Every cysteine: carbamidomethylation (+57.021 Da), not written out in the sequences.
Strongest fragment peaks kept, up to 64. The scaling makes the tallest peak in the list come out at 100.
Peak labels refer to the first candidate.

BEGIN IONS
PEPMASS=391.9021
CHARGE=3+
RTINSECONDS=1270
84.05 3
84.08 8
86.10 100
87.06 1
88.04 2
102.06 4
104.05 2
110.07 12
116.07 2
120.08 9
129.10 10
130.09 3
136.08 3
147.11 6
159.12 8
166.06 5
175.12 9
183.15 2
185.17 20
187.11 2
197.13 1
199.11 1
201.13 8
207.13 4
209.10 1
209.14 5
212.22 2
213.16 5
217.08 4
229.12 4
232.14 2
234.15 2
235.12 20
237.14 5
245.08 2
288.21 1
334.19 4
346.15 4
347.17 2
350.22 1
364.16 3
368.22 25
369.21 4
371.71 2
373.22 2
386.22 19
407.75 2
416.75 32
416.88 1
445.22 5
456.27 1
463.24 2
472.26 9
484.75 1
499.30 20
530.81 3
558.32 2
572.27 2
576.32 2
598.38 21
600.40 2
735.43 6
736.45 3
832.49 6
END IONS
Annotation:
175.12	y(1) +R
386.22	y(3) +PN
499.30	y(4) +I
598.38	y(5) +V
735.43	y(6) +H
368.22	y(6) 2+
832.49	y(7) +P
416.75	y(7) 2+
213.16	b(2) +IV
576.32	b(5) +EPH
472.26	y(8)-H2O 2+
558.32	b(5)-H2O
185.17	a(2)
201.13	internal VE-CO
207.13	internal PH-CO
209.14	internal HV-CO
229.12	internal VE
235.12	internal PH
237.14	internal HV
334.19	internal PHV
346.15	internal EPH-H2O
350.22	internal HVI
364.16	internal EPH
84.05	imm E-H2O
86.10	imm L/I
87.06	imm N
102.06	imm E
110.07	imm H
Ranking: {"IVEPHVIPNR": 0.99}
Mods: none
Precursor mass error: +15.2 ppm
Cleavages seen: 7 of 9
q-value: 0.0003
From protein: RNA helicase aquarius (AQR, O60306)
Taxon: Homo sapiens
Precursor neutral mass: 1172.684 Da
Order not fixed by the main ion series: I1-V2, P8-N9

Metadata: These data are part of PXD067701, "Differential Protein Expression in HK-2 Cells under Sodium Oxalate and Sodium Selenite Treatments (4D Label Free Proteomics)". In terms of species, the sample is from Homo sapiens. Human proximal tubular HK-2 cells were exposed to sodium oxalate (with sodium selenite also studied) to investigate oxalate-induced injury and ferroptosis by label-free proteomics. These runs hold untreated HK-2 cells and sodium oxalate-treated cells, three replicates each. Sample conditions: strain: HK-2; material: cells. The digest was prepared with trypsin. Run on Q Exactive, fragmented with HCD.